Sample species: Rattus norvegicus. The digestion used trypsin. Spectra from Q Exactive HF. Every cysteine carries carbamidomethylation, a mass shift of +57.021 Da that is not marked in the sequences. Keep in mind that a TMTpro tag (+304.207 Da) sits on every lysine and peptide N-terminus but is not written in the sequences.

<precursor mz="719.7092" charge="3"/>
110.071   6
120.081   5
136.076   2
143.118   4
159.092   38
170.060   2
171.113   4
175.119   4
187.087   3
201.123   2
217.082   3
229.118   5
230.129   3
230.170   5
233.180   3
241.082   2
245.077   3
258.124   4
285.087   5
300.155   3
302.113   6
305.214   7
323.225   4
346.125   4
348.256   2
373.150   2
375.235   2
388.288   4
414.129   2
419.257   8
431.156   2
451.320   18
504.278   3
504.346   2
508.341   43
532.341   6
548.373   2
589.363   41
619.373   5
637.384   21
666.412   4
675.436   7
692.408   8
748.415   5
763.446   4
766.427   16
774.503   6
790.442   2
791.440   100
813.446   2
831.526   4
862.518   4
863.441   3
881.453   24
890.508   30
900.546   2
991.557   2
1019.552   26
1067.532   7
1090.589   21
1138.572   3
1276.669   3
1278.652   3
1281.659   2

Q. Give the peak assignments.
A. 143.12 (internal-LG-CO), 159.09 (Imm-W), 171.11 (internal-LG), 201.12 (internal-VE-CO), 217.08 (internal-DE-CO), 229.12 (internal-VE), 230.13 (internal-AW-CO), 245.08 (internal-DE), 258.12 (internal-AW), 300.16 (internal-AVE), 302.11 (internal-WD), 305.21 (tag ion), 373.15 (internal-AWD), 419.26 (b1), 431.16 (internal-WDE), 451.32 (y1), 504.35 (a2), 508.34 (y2), 532.34 (b2), 589.36 (b3), 619.37 (y3-H2O), 637.38 (y3), 748.42 (y4-H2O), 763.45 (a5), 766.43 (y4), 791.44 (b5), 862.52 (a6), 863.44 (y5-H2O), 881.45 (y5), 890.51 (b6), 991.56 (a7), 1019.55 (b7), 1067.53 (y6), 1090.59 (b8), 1138.57 (y7), 1276.67 (b9)

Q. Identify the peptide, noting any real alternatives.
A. NLGMAVEAWDEEGK
Confidence: 99%
Probably mixed in: VLSAVGSAQLLM(+15.99)SQK (3+), giving 666.41 (y3), 675.44 (b4), 774.50 (b5), 813.45 (y4), 831.53 (b6)